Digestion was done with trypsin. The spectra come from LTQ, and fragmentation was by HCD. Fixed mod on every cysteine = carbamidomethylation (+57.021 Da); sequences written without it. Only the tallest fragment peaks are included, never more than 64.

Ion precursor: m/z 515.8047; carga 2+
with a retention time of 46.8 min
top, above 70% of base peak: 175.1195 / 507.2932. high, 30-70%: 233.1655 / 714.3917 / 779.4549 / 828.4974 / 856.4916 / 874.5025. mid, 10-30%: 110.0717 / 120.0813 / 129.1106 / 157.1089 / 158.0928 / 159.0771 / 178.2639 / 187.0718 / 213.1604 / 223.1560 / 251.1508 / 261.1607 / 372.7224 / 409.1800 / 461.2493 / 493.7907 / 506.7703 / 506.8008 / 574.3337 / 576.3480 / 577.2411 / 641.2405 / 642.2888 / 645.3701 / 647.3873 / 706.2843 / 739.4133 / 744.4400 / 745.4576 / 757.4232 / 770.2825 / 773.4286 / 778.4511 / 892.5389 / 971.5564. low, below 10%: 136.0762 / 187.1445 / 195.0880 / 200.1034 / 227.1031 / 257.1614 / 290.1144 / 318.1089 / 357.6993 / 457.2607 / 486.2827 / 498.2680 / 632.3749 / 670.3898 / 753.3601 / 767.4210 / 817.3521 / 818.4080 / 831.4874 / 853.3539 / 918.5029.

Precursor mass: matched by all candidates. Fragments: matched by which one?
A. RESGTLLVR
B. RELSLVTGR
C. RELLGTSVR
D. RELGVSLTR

Answer: C

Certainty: 85%
Alternative assignments: RELLGSTVR 10%
Fragment assignments under the best match: 157.11 y1-H2O, 158.09 y1-NH3, 175.12 y1, 257.16 y2-NH3, 506.80 precursor-H2O 2+, 507.29 precursor-NH3 2+, 632.37 y6, 670.39 b6, 739.41 b7-H2O, 745.46 y7, 757.42 b7, 828.50 a8, 856.49 b8, 874.50 y8